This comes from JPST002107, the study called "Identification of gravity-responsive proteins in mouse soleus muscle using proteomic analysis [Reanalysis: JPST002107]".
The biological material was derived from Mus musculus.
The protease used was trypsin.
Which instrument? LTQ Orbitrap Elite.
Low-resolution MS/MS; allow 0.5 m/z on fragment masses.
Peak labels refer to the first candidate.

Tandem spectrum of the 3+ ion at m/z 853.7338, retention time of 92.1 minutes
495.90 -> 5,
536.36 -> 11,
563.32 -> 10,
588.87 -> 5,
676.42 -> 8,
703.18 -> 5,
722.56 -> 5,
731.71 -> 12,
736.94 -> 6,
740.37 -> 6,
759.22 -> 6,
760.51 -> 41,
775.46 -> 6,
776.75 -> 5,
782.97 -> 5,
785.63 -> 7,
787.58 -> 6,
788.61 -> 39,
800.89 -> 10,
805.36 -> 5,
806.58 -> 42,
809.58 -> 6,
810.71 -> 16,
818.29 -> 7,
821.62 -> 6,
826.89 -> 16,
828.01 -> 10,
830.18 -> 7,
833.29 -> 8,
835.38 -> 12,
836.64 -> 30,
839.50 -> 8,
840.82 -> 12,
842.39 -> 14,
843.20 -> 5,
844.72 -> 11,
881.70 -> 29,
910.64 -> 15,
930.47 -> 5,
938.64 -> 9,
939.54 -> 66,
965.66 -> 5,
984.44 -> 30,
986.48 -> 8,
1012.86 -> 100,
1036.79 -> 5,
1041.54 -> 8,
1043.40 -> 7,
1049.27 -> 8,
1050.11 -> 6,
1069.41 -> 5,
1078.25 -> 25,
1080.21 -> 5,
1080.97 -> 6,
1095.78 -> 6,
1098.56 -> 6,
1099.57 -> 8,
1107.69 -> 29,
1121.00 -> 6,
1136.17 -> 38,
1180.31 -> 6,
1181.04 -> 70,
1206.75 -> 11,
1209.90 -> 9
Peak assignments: 536.36 -> b5, 563.32 -> y5, 676.42 -> y6, 703.18 -> y12 2+, 731.71 -> y13 2+, 785.63 -> b16 2+, 788.61 -> y15 2+, 805.36 -> y7, 806.58 -> y22 3+, 881.70 -> y17 2+, 984.44 -> b9, 1012.86 -> y19 2+, 1041.54 -> b10, 1078.25 -> y20 2+ or b21 2+, 1098.56 -> b11
Rank 1: AAFDMFDADGGGDISVK[Carbamidomethyl]ELGTVMR (toss-up, 60%); or AAFDMFDADGGGDISVKE[Carbamidomethyl]LGTVMR (long shot, 5%); or AAFDMFDADGGGD[Carbamidomethyl]ISVKELGTVMR (long shot, 5%)
The peaks do not settle the modification site.